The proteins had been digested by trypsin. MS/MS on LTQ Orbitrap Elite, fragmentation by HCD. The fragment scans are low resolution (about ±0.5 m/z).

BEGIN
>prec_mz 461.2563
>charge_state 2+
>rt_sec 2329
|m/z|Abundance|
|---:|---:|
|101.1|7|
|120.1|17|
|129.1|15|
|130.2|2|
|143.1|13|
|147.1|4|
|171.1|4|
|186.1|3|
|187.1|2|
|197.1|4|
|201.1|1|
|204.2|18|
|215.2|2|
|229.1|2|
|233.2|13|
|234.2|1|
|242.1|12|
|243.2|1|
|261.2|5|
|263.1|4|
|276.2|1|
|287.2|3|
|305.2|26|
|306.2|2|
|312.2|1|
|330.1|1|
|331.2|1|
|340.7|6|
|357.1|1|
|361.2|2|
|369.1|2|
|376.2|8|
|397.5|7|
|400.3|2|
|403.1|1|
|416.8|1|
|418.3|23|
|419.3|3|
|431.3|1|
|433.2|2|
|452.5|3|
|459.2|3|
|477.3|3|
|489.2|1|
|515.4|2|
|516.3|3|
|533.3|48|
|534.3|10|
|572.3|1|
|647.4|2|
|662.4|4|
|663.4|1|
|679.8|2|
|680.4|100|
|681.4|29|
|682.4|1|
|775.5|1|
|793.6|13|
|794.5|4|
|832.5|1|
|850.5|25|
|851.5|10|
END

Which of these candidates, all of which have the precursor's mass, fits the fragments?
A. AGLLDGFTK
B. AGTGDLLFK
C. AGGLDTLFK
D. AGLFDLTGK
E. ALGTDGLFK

D (AGLFDLTGK). b and y ions with a match: 10 for A, 9 for B, 10 for C, 13 for D and 8 for E.

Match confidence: very strong, 99%
Peak assignments:
mz,ion
101.1,a2
120.1,imm F
129.1,b2
147.1,y1
186.1,y2-H2O
204.2,y2
242.1,b3
287.2,y3-H2O
305.2,y3
340.7,y6^2
397.5,y7^2
418.3,y4
419.3,y4 iso1
452.5,prec-H2O^2
516.3,y5-NH3
533.3,y5
534.3,y5 iso1
662.4,y6-H2O
680.4,y6
681.4,y6 iso1
793.6,y7
794.5,y7 iso1
850.5,y8
851.5,y8 iso1